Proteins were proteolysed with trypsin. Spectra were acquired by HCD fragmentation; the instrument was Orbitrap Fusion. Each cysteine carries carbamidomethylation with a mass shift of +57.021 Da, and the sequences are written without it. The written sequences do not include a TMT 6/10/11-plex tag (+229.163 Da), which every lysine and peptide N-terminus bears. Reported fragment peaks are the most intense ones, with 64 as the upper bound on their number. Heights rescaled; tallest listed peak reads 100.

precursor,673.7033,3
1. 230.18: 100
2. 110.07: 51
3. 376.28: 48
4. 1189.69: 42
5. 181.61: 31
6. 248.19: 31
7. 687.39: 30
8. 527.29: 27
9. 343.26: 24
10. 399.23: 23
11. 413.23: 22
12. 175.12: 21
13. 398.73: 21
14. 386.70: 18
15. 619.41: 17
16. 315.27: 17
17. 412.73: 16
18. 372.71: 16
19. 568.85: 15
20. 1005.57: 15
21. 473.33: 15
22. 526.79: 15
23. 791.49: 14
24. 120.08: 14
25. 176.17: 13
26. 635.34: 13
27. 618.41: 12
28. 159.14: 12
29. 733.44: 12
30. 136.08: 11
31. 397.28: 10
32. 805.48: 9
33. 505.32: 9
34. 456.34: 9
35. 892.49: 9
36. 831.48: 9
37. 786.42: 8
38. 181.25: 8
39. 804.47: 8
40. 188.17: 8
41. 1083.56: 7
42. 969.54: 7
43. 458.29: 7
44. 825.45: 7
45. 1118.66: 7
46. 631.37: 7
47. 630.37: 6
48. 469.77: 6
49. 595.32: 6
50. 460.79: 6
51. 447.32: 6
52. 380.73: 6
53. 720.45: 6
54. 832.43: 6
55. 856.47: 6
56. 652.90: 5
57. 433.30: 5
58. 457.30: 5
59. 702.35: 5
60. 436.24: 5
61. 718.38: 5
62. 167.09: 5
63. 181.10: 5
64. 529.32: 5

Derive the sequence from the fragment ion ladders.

Neutral mass 2018.088 Da (precursor m/z 673.7033, 3+).

Series: y; read from: C-terminus; start: water plus a proton (19.018):
y1 376.28: +357.26 = K(+229.16)
y2 505.32: +129.04 = E
y3 618.41: +113.09 = L/I
y4 733.44: +115.03 = D
y5 804.47: +71.03 = A
Remaining mass between the last y ion and MH+: 1214.63 = residues left unassigned

Stepping through the b ions from the N-terminus, beginning from a proton (1.007):
b1 343.26: +342.25 = L/I with the terminal +229.16
b2 458.29: +115.03 = D
b3 529.32: +71.03 = A
b4 630.37: +101.05 = T
b5 687.39: +57.02 = G

Across the two ladders, b 687.39 to the complement of y 804.47: 528.24 = residues left unassigned

From these steps alone: LDATG[gap 528.24]ADLEK. L stands for leucine or isoleucine, which have the same mass.

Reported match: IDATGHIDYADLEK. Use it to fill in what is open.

528.24 = HIDY (calculated 528.233)
Peptide mass: 2018.073 Da (calculated).

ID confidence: very strong
Matched peaks:
376.28: y1
505.32: y2
618.41: y3
733.44: y4
804.47: y5
343.26: b1
458.29: b2
529.32: b3
630.37: b4
687.39: b5
412.73: b6++
526.79: b8++
315.27: a1
110.07: imm. H
136.08: imm. Y